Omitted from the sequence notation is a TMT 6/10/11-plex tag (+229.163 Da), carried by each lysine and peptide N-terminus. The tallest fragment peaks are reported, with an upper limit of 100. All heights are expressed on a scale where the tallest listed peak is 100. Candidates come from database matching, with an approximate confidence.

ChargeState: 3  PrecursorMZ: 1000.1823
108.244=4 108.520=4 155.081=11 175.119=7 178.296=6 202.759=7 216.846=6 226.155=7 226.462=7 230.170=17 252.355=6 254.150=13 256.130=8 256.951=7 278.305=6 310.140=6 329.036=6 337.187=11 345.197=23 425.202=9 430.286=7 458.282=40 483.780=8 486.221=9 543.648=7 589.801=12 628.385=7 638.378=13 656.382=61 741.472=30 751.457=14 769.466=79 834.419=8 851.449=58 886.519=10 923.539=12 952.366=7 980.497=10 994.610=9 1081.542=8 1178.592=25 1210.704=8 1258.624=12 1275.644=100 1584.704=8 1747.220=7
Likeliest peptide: DLPTIPGVTSPASEEPPTEPSQNHLR
Est. probability: 90%
Elemental formula: C127[13C]4H209N34[15N]O45
Monoisotopic mass: 2997.5246 Da
Mass error: +0.1 ppm
Explained intensity: 79%
Backbone bonds with an ion: 11 of 25
Organism: Canis lupus
Residues the ladder does not order: P3-T4, P6-G7, V8-E15, P20-L25
Peaks accounted for:
internal PG 155.081
y1 175.119
cleaved tag 230.170
internal PGV 254.150
internal SPA 256.130
b1 345.197
internal EPPT 425.202
a2 430.286
b2 458.282
y10 2+ 589.801
a4 628.385
b4-H2O 638.378
b4 656.382
a5 741.472
b5-H2O 751.457
b5 769.466
y7-NH3 834.419
y7 851.449
b7 923.539
y8 980.497
y9 1081.542
y10 1178.592
y11-NH3 1258.624
y11 1275.644

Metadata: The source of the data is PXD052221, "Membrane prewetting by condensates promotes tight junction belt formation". Organism: Canis lupus familiaris. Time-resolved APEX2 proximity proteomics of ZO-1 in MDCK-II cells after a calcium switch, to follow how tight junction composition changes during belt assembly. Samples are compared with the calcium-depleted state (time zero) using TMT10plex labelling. Recorded for this sample: strain: MDCK-II. enzyme=trypsin. Note that the instrument was Orbitrap Fusion Lumos.